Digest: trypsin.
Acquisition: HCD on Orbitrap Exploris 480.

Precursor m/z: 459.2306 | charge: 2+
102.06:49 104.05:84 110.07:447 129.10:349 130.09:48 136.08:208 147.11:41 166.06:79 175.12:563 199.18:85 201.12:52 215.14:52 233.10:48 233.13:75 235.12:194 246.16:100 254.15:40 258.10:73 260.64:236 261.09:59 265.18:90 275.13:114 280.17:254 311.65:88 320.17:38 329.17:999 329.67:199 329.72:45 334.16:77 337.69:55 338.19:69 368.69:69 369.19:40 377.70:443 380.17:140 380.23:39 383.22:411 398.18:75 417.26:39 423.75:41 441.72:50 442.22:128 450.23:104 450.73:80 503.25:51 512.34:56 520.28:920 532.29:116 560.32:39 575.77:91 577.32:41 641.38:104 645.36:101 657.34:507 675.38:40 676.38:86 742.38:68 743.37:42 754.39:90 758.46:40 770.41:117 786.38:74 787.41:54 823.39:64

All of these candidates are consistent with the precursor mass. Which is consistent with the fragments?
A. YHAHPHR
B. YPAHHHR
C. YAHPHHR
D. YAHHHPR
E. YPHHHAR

E = YPHHHAR.

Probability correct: 99%
Assignments:
mz,ion
175.12,y1
246.16,y2
383.22,y3
520.28,y4
260.64,y4^2
657.34,y5
329.17,y5^2
754.39,y6
377.70,y6^2
398.18,b3
503.25,y4-NH3
369.19,y6-NH3^2
380.17,b3-H2O
233.13,a2
235.12,internal PH
275.13,internal HH
110.07,H immonium
136.08,Y immonium